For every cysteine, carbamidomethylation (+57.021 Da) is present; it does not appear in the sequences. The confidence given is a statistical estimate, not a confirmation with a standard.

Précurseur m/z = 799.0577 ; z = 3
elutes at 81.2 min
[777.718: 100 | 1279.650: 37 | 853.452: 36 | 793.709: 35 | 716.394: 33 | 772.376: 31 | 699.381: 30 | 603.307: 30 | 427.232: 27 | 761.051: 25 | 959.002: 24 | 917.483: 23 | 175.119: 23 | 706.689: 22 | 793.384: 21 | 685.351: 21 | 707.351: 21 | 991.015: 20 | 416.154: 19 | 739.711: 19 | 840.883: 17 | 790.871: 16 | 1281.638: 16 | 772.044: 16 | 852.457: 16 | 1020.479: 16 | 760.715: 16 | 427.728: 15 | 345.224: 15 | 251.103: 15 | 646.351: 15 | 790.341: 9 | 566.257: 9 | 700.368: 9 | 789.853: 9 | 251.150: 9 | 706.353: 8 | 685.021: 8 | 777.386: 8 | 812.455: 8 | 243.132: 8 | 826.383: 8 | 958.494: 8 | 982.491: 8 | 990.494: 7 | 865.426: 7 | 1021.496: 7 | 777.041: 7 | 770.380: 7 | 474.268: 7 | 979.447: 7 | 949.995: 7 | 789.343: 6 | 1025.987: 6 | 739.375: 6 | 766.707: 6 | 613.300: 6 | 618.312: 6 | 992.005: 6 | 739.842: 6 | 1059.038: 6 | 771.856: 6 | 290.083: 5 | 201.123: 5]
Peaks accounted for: 777.718 p-CH4SO³⁺, 853.452 y(7), 716.394 y(6), 699.381 y(6)-NH3, 603.307 y(5), 427.232 y(7)²⁺, 761.051 y(18)³⁺ 13C, 175.119 y(1), 793.384 p-NH3³⁺, 416.154 b(3), 852.457 y(14)²⁺, 760.715 y(18)³⁺, 345.224 y(3), 251.103 a(2), 706.353 y(17)³⁺, 982.491 y(8), 990.494 y(16)²⁺, 474.268 y(4), 1025.987 b(16)²⁺, 1059.038 y(17)²⁺, 771.856 b(12)²⁺
Match: DYHM(+15.99)ERPLLNQEHLEELGR, probability 0.99
Mods: oxidation on M4 | Bonds covered: 11 of 18 | From protein: Solute carrier family 26 member 6 (SLC26A6, Q9BXS9) | Protein's organism: Homo sapiens | Order not fixed by the main ion series: M4-E5, R6-Q11, L17-G18

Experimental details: Sample source (organism): Homo sapiens. Sample conditions: strain: LoVo. The peptides come from proteins digested with trypsin. MS/MS fragmentation: HCD.